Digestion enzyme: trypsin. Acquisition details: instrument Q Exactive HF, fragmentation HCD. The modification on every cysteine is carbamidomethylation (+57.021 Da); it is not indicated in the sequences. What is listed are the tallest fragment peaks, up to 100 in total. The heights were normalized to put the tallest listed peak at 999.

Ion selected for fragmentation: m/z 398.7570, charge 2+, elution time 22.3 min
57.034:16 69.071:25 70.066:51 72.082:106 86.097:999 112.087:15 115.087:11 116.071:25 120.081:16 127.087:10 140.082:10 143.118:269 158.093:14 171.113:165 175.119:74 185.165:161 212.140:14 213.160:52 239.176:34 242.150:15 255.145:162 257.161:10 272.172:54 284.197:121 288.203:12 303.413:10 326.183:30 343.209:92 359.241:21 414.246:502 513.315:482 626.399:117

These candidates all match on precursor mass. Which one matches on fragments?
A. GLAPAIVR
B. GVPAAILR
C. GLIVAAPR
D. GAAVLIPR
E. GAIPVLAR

Option: C; peptide: GLIVAAPR. Count of matched b and y ions: 4 for A, 2 for B, 9 for C, 2 for D and 3 for E.

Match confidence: confident, 99%
Fragment annotation:
Imm-P	70.066
Imm-V	72.082
Imm-L/I	86.097
Imm-R-NH3	112.087
a2	143.118
y1-NH3	158.093
b2	171.113
y1	175.119
int. IV-CO	185.165
int. IV	213.160
int. VAA	242.150
y2-NH3	255.145
y5++	257.161
y2	272.172
b3	284.197
y3-NH3	326.183
y3	343.209
y4	414.246
y5	513.315
y6	626.399